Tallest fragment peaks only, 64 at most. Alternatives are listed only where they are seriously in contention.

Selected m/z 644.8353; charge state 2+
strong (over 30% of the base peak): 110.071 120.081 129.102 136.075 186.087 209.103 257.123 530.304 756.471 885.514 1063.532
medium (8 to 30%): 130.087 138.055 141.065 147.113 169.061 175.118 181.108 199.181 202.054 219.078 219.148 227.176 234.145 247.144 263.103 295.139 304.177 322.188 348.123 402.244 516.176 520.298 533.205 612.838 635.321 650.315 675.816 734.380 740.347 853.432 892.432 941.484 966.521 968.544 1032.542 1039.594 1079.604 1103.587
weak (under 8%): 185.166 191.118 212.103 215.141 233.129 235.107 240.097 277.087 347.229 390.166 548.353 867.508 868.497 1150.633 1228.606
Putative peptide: ANAM[Oxidation]EIIQNIR
How sure: confident
PTMs: oxidation on M4; Theoretical neutral mass: 1287.6605 Da; Error: -3.5 ppm; Backbone bonds with an ion: 7 of 10; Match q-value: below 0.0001; From protein: Membrane metallo-endopeptidase-like 1 (A0A7M7H6E2)
Peak assignments: {"y7": 885.51, "y6": 756.47, "y4": 530.30, "b2": 186.09, "b3": 257.12, "y1": 175.12, "y3": 402.24, "y8-CH4SO": 968.54, "y9-CH4SO": 1039.59, "y8": 1032.54, "int AM[Oxidation]E": 348.12, "b2-NH3": 169.06, "b5-NH3": 516.18, "y9": 1103.59, "precursor-CH4SO 2+": 612.84, "b5": 533.21, "y7-H2O": 867.51, "b3-NH3": 240.10, "int M[Oxidation]EI": 390.17}

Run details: Taxon: Nasonia vitripennis. For digestion, trypsin was used. These spectra were measured on Q Exactive HF.